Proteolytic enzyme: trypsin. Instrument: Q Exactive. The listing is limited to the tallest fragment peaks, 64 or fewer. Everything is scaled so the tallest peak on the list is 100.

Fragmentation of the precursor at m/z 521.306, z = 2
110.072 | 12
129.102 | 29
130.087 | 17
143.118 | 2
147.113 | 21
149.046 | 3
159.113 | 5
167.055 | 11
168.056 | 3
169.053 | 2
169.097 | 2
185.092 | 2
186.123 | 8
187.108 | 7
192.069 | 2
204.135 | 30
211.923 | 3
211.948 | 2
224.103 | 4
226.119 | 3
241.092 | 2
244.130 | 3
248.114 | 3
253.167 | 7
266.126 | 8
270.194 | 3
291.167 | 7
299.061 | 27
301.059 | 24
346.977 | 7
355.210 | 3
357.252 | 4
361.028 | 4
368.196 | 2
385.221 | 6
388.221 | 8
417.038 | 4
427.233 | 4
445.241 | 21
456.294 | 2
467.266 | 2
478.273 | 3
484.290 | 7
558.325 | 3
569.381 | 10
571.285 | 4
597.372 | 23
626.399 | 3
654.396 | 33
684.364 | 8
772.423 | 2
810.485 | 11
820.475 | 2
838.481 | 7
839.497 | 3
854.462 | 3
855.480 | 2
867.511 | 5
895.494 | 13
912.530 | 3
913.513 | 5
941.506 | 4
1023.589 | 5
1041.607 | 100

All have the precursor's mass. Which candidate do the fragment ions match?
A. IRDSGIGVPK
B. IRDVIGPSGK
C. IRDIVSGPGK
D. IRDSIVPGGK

Best fit: B
Totals of matched b and y ions: 5 for A, 14 for B, 9 for C and 7 for D.

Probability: 0.99
Peaks accounted for: 1041.607 precursor, 654.396 b6, 204.135 y2, 129.102 y1-H2O, 597.372 b5, 445.241 y5, 147.113 y1, 130.087 y1-NH3, 895.494 b9, 810.485 a8, 569.381 a5, 388.221 y4, 186.123 y2-H2O, 187.108 y2-NH3, 838.481 b8, 484.290 b4, 291.167 y3, 253.167 b2-NH3, 385.221 b3, 867.511 a9, 427.233 y5-H2O, 626.399 a6, 270.194 b2, 558.325 y6, 456.294 a4, 467.266 b4-NH3, 772.423 y8, 368.196 b3-NH3, 820.475 b8-H2O